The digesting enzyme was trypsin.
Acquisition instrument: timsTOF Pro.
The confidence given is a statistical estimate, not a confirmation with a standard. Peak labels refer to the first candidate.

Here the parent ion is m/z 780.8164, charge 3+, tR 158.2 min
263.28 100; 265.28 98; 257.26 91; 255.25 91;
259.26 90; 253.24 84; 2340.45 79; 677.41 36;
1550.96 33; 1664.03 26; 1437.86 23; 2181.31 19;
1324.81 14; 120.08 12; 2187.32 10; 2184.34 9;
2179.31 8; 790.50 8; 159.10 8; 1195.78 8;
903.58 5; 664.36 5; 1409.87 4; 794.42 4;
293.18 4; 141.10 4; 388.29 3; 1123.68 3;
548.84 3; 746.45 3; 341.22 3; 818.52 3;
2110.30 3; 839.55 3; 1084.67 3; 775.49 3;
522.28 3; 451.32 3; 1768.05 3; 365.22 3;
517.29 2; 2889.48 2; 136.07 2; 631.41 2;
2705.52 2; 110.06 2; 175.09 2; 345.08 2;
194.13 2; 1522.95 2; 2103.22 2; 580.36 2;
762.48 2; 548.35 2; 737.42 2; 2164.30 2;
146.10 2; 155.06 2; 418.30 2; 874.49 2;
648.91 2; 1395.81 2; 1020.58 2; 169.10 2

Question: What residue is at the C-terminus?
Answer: K, that is, lysine.

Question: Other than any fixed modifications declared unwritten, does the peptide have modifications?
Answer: Modified: yes (a TMTpro tag on the N-terminus, a TMTpro tag on K4 and a TMTpro tag on K12).

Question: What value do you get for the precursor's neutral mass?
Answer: 2339.427 Da, where the mass equals 3 times (m/z − 1.00728).

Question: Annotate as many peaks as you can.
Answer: {"b(1)": 418.30, "y(1)": 451.32, "b(4)²⁺": 548.84, "y(2)": 580.36, "b(3)": 664.36, "y(3)": 677.41, "y(4)": 790.50, "y(5)": 903.58, "a(7)": 1409.87, "b(7)": 1437.86, "a(8)": 1522.95, "b(8)": 1550.96, "b(9)": 1664.03}

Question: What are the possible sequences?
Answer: (tmtpro)-LMDK(tmtpro)VELLLPEK(tmtpro) 99%

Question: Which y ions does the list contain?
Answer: y1, y2, y3, y4 and y5.

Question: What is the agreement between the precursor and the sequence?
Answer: m/z calculated: 780.8179. Resulting error: -2.0 ppm.